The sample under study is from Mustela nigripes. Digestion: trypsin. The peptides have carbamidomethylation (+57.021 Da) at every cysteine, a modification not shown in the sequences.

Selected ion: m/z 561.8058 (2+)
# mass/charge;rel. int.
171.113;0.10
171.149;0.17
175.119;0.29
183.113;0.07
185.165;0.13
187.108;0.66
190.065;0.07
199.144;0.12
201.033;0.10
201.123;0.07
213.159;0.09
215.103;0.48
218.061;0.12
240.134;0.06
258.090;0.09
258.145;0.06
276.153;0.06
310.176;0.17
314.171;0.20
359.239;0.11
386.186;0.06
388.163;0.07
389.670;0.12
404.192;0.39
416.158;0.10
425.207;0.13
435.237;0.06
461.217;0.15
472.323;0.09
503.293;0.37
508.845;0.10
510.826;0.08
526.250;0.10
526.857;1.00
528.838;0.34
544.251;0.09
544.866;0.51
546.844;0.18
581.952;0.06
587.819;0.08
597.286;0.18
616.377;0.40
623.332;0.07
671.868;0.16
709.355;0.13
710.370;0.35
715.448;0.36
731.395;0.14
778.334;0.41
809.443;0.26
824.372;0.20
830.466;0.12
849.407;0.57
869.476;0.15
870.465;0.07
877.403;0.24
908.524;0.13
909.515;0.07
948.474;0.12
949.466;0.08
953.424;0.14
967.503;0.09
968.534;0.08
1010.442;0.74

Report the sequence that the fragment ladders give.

Given a precursor m/z of 561.8058 and a charge of 2+, the neutral mass equals 1121.597 Da.

y ions: C-terminus first, starting mass water plus a proton (19.018):
y2 310.176: +291.158 = a gap (could be K + Y, in either order)
y3 425.207: +115.031 = D
y4 526.250: +101.043 = T
y5 597.286: +71.036 = A
y6 710.370: +113.084 = L/I
y7 809.443: +99.073 = V
y8 908.524: +99.081 = V
Whole peptide (MH+) minus the last y ion: 214.08 = a gap (could be D + V, in either order)

b-ion series, N-terminus onward, starting at 1.007 (a proton):
b2 215.103: +214.096 = a gap (could be D + V, in either order)
b3 314.171: +99.068 = V

Together the steps give <gap 214.096>VVLATD<gap 291.158>, with each open stretch written as its mass. L = Leu or Ile.

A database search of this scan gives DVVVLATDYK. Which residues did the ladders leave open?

DV accounts for the 214.096 gap (calc. 214.095).
YK accounts for the 291.158 gap (calc. 291.158).
The peptide's calculated mass is 1121.597 Da.

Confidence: 99%
Peak labels: y2 = 310.176, y3 = 425.207, y4 = 526.250, y5 = 597.286, y6 = 710.370, y7 = 809.443, y8 = 908.524, b2 = 215.103, b3 = 314.171, a2 = 187.108